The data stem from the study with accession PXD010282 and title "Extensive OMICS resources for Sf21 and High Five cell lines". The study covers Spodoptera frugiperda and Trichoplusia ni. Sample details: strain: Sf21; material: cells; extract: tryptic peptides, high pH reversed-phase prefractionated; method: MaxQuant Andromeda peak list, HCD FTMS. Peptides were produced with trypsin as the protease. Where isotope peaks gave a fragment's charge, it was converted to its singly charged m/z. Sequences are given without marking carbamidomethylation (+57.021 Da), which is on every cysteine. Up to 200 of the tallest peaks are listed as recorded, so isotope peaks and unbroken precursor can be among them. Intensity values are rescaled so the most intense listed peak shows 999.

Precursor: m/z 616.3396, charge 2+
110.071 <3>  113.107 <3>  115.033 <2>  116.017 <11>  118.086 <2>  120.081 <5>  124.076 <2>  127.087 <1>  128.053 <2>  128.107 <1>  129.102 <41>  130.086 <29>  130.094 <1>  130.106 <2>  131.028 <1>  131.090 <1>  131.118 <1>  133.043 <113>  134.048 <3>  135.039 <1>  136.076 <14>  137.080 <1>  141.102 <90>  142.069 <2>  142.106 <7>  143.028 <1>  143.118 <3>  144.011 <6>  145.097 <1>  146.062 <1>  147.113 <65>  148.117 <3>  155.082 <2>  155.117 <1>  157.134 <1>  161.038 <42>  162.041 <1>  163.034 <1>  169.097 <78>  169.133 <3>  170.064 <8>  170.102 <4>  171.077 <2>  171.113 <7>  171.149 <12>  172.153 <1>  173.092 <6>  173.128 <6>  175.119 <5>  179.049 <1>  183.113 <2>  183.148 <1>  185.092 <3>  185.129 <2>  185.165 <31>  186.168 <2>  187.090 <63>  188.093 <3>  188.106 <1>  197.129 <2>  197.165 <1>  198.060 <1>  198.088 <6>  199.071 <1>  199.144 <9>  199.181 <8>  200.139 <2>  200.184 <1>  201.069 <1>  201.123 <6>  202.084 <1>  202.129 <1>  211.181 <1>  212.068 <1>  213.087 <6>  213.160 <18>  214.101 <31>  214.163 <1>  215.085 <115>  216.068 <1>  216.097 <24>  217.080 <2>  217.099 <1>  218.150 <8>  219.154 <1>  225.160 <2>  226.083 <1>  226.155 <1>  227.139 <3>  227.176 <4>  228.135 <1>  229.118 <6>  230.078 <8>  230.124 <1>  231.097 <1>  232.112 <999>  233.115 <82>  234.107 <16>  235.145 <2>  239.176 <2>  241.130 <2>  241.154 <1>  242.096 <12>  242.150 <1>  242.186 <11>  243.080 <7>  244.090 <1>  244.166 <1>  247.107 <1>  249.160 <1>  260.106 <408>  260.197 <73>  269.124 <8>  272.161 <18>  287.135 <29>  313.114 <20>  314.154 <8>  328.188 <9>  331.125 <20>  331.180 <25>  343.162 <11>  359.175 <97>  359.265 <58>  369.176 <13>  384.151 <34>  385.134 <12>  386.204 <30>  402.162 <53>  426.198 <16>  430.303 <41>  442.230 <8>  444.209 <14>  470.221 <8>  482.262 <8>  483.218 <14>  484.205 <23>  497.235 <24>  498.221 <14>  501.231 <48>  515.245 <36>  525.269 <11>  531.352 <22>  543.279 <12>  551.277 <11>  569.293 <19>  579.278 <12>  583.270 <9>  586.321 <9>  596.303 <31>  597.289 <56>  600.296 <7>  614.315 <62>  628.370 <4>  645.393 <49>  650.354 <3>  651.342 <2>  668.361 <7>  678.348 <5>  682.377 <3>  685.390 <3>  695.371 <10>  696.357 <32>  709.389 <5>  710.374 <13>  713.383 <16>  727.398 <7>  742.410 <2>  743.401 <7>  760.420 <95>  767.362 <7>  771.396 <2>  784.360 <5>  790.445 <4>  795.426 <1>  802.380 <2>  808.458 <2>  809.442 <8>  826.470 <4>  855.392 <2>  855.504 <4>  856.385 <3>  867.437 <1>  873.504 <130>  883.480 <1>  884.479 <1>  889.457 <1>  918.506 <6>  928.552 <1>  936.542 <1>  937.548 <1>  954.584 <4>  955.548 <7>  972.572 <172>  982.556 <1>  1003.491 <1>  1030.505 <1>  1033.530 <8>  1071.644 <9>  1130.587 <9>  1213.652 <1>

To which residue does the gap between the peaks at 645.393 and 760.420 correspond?
gap=115.027; residue=aspartate (D); residue mass=115.027

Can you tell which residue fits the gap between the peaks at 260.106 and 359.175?
Here the gap is 99.069, a match for valine (V) with its residue mass of 99.068.

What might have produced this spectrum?
CVVLDNTAVLK (near certain, 99%)

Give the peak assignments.
147.11 -> y1, 260.20 -> y2, 359.27 -> y3, 430.30 -> y4, 531.35 -> y5, 645.39 -> y6, 760.42 -> y7, 873.50 -> y8, 972.57 -> y9, 1071.64 -> y10, 260.11 -> b2, 359.18 -> b3, 802.38 -> b7, 129.10 -> y1-H2O, 130.09 -> y1-NH3, 242.19 -> y2-H2O, 628.37 -> y6-NH3, 742.41 -> y7-H2O, 955.55 -> y9-NH3, 242.10 -> b2-H2O, 784.36 -> b7-H2O, 856.39 -> b8-NH3, 133.04 -> a1, 232.11 -> a2, 331.18 -> a3, 143.12 -> int. AV-CO, 145.10 -> int. TA-CO, 155.08 -> int. TA-H2O, 171.11 -> int. AV, 171.15 -> int. VV-CO, 173.09 -> int. TA, 185.17 -> int. VL-CO, 198.09 -> int. NT-H2O, 199.14 -> int. VV, 201.12 -> int. LD-CO, 202.08 -> int. DN-CO, 213.16 -> int. VL, 216.10 -> int. NT, 229.12 -> int. LD, 230.08 -> int. DN, 269.12 -> int. NTA-H2O, 272.16 -> int. TAV, 287.14 -> int. NTA, 313.11 -> int. DNT-H2O, 328.19 -> int. VLD, 331.13 -> int. DNT, 343.16 -> int. LDN, 386.20 -> int. NTAV, 402.16 -> int. DNTA, 442.23 -> int. VLDN, 444.21 -> int. LDNT, 130.11 -> y1-H2O iso1, 134.05 -> a1 iso1, 148.12 -> y1 iso1, 172.15 -> int. VV-CO iso1, 186.17 -> int. VL-CO iso1, 202.13 -> int. LD-CO iso1, 214.16 -> int. VL iso1, 217.10 -> int. NT iso1, 230.12 -> int. LD iso1, 233.12 -> a2 iso1

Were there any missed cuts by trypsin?
Zero.

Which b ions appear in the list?
b2, b3 and b7.

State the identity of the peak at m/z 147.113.
The ion observed at m/z 147.113 is y1. It represents the last residue (K), charge 1+.

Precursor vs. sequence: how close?
The calculated m/z is 616.3394, so the error is +0.4 ppm.